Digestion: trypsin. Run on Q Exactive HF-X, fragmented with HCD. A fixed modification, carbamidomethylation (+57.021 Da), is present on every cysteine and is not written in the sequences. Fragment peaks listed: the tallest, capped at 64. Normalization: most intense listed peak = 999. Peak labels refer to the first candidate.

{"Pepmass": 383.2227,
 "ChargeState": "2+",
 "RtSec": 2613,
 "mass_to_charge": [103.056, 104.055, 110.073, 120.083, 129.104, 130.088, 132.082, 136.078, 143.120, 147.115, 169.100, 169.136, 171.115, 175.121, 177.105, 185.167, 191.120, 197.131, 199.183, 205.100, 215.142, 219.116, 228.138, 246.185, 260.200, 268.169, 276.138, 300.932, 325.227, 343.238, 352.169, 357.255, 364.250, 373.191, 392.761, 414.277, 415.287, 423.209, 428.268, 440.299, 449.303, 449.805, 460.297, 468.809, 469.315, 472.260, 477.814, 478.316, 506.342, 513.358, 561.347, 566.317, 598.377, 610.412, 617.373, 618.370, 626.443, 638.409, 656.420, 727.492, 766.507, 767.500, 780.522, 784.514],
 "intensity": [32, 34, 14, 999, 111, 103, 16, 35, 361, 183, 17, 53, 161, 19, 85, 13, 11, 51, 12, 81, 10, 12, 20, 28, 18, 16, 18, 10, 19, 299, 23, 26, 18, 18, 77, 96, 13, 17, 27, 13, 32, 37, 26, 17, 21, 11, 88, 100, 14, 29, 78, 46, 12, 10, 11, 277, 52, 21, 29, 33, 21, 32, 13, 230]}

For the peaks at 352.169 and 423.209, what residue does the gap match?
The difference is 71.040, which corresponds to alanine (A), residue mass 71.037.

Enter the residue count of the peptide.
7 amino acid residues.

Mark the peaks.
- 147.115: y1 +K
- 246.185: y2 +V
- 343.238: y3 +P
- 414.277: y4 +A
- 561.347: y5 +F
- 618.370: y6 +G
- 205.100: b2 +FG
- 352.169: b3 +F
- 423.209: b4 +A
- 129.104: y1-H2O
- 130.088: y1-NH3
- 325.227: y3-H2O
- 177.105: a2
- 169.100: int. AP
- 169.136: int. PV-CO
- 191.120: int. FA-CO
- 197.131: int. PV
- 219.116: int. FA
- 268.169: int. APV
- 276.138: int. GFA
- 373.191: int. GFAP
- 120.083: immonium F

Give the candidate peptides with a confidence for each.
FGFAPVK (99%)

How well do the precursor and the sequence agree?
From the calculated m/z, 383.2183, an error of +11.4 ppm follows.

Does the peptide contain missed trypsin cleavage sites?
Missed cleavages: none.

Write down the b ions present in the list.
b2, b3 and b4.